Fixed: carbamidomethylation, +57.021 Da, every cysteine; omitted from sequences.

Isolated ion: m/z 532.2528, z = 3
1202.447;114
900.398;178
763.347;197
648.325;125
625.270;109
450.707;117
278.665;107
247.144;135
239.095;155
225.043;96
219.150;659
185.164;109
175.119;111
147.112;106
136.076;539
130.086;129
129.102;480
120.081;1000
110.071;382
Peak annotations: 120.081 imm(F); 219.150 a2; 136.076 imm(Y); 129.102 y1-H2O; 110.071 imm(H); 763.347 y7; 900.398 y8; 247.144 b2; 130.086 y1-NH3; 648.325 y6; 450.707 y8^2; 625.270 y11^2; 147.112 y1
Likeliest peptide: VFVDYAHN[Deamidated]GDSLEK - fairly confident, 90%
PTMs: deamidation on N8
Precursor error: +3.4 ppm
Cleavages seen: 6 of 13
Protein: UDP-N-acetylmuramoyl-L-alanyl-D-glutamate--L-lysine ligase (murE, Q8DST2)
Position in protein: 345-358
Precursor neutral mass: 1593.737 Da
Residues whose order the peaks leave open: V1-F2, D4-A6, G9-E13

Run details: Origin (species): Streptococcus mutans serotype C. The sample: material: cytoplasmic membrane; medium: Terleckyj defined medium; genotype: srtA deletion. Protein digestion was performed with trypsin. Acquisition was done on Q Exactive HF.